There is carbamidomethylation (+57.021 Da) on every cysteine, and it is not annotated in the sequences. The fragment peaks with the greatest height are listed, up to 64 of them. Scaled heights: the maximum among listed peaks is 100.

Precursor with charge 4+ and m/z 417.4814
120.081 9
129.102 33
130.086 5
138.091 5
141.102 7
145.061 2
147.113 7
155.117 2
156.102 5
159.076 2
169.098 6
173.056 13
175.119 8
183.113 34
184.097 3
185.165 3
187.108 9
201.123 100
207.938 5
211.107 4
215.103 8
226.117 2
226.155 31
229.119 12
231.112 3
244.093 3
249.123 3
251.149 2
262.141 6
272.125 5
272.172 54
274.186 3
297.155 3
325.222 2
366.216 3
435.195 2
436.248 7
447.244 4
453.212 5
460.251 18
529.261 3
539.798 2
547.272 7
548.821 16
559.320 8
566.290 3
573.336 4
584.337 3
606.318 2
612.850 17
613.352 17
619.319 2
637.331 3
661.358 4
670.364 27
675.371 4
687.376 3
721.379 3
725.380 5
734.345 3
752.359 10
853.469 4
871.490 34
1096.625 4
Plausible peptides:
  DLVDGAPKPVKEGVDK | 0.99
PTMs: none
Calculated mass: 1665.8938 Da
Cleavages seen: 11 of 15
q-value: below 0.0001
Residues whose order the peaks leave open: D1-L2, P7-K8, E12-V14
Interpreted peaks:
y1	147.113
y2	262.141
y5	547.272
y6	675.371
y8	871.490
y8²⁺	436.248
y10	1096.625
y10²⁺	548.821
y10³⁺	366.216
y11²⁺	584.337
y12²⁺	612.850
y13²⁺	670.364
b2	229.119
b9²⁺	447.244
y1-H2O	129.102
y1-NH3	130.086
y5-H2O	529.261
y8-H2O	853.469
y13-H2O²⁺	661.358
b2-H2O	211.107
a2	201.123
internal AP-CO	141.102
internal DG-CO	145.061
internal AP	169.098
internal DG	173.056
internal VD-CO	187.108
internal VD	215.103
internal GAP	226.117
internal PK	226.155
internal DGA	244.093
internal VDG	272.125
internal KPV	325.222
y12²⁺ 13C	613.352

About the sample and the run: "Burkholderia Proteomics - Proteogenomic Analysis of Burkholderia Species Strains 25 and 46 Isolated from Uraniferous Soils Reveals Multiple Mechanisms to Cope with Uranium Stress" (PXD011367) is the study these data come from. Species: Burkholderia sp. H5.7(2011). Experimental condition: strain: SRS-46; genome: SAMN08567954; material: cells; treatment: untreated (no uranium); dose: 0 µM uranium; time: 1 day; medium: 4 M medium with 0.04% yeast extract. Proteins were cut into peptides with trypsin. The experiment used Q Exactive as its mass spectrometer.